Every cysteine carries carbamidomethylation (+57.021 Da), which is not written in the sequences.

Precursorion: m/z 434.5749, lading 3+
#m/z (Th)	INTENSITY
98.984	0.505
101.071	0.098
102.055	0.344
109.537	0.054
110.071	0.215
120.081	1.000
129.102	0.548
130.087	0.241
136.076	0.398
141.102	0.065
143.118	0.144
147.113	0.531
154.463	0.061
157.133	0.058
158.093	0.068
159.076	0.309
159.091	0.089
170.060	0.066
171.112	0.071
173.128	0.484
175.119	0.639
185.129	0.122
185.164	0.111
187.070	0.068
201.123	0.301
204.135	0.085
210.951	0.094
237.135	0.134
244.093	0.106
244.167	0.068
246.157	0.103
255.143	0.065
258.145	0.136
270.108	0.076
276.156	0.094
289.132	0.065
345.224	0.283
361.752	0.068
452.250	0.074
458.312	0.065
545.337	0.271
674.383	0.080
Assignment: TVQDALESLVAR
ID confidence: high, 99%
PTMs: none
Molecular formula: C55H96N16O20
Calculated mass: 1300.6987 Da
Precursor error: +3.2 ppm
Intensity explained: 32%
Cleavages seen: 7 of 11
Precursor neutral mass: 1300.703 Da
Order taken from the database: T1-V2, Q3-L6
Fragment assignments:
- y1, 175.119
- a2, 173.128
- immonium E, 102.055
- b2, 201.123
- y3, 345.224
- y5, 545.337
- y2, 246.157
- immonium Q, 101.071
- y6, 674.383
- y1-NH3, 158.093
- y4, 458.312

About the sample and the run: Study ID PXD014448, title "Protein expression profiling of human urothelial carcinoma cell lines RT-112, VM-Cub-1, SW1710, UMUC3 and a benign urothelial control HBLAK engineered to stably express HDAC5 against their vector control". The sample material stems from Homo sapiens. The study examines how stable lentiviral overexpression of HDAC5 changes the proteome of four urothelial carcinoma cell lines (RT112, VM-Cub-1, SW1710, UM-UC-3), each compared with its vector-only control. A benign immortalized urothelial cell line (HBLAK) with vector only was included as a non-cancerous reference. Experimental condition: strain: SW1710; material: cultured cells; genotype: empty vector control; health: urothelial carcinoma; medium: DMEM GlutaMAX with 10% fetal calf serum. Proteins were proteolysed with trypsin. Setup: Q Exactive, HCD.